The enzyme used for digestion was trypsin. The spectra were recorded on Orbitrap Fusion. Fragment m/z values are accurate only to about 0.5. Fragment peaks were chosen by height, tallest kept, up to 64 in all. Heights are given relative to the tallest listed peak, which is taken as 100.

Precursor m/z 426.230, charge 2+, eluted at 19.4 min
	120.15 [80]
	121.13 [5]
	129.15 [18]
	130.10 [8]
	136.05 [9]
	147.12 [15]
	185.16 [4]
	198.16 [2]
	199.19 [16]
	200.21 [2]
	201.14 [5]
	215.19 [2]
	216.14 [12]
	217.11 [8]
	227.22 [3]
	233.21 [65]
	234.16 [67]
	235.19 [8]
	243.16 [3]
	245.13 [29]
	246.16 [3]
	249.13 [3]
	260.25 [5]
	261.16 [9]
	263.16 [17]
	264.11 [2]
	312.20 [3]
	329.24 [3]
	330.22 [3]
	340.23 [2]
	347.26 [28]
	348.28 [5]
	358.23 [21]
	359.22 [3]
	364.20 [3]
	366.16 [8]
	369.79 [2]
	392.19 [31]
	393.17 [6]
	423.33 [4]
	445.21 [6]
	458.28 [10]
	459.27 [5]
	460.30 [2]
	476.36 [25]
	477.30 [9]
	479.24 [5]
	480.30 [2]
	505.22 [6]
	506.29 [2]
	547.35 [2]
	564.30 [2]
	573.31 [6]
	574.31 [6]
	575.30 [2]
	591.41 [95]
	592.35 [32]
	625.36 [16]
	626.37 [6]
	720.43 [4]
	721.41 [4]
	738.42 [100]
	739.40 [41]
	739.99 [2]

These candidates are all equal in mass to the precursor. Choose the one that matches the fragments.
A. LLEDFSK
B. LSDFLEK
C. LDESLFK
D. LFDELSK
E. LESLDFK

Select D (LFDELSK). Number of matched b and y ions: 6 for A, 4 for B, 6 for C, 9 for D and 6 for E.

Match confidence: near certain
Labelled peaks: 120.15 [imm F] | 129.15 [y1-H2O] | 147.12 [y1] | 216.14 [y2-H2O] | 233.21 [a2] | 234.16 [y2] | 243.16 [b2-H2O] | 261.16 [b2] | 329.24 [y3-H2O] | 347.26 [y3] | 358.23 [b3-H2O] | 458.28 [y4-H2O] | 476.36 [y4] | 477.30 [y4 M+1] | 505.22 [b4] | 506.29 [b4 M+1] | 573.31 [y5-H2O] | 574.31 [y5-NH3] | 575.30 [y5-NH3 M+1] | 591.41 [y5] | 592.35 [y5 M+1] | 720.43 [y6-H2O] | 738.42 [y6] | 739.40 [y6 M+1]